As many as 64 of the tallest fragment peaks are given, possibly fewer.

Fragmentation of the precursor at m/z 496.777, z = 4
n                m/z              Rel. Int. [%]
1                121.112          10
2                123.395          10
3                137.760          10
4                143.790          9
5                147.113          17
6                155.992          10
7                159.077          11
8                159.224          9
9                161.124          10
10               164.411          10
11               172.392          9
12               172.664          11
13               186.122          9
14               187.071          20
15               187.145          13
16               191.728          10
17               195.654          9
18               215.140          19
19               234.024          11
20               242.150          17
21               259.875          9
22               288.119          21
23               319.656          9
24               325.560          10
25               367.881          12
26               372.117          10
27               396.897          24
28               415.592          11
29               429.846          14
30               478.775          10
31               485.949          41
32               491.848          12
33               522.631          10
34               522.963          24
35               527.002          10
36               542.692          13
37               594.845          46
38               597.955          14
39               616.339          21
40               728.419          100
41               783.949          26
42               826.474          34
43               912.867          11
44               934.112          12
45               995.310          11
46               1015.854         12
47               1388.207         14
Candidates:
1) ADTLQPGLPHKPLPSDLGK [90%]
PTMs: none; Monoisotopic mass: 1983.0789 Da; Protein match: Succinate dehydrogenase [ubiquinone] flavoprotein subunit, mitochondrial (SDH1, Q00711); Protein positions: 465-483; Species: Saccharomyces cerevisiae; Specificity: one end was not made by the enzyme; Residues whose order the peaks leave open: A1-D2, L4-Q5, P6-L8, P9-K11, P12-L13, P14-G18
Ions assigned: y14²⁺ at 728.419 | y11²⁺ at 594.845 | y14³⁺ at 485.949 | y8 at 826.474 | y11³⁺ at 396.897 | b3 at 288.119 | y6 at 616.339 | b2 at 187.071 | internal TL at 215.140 | y1 at 147.113 | internal LQ at 242.150 | internal TL-CO at 187.145 | a2 at 159.077 | y2-H2O at 186.122

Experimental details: Species sampled: Saccharomyces cerevisiae. The sample: material: mitochondria (mitoplasts); genotype: wild type; extract: anti-succinyllysine enrichment. enzyme=trypsin. Acquisition: HCD on LTQ Orbitrap Elite.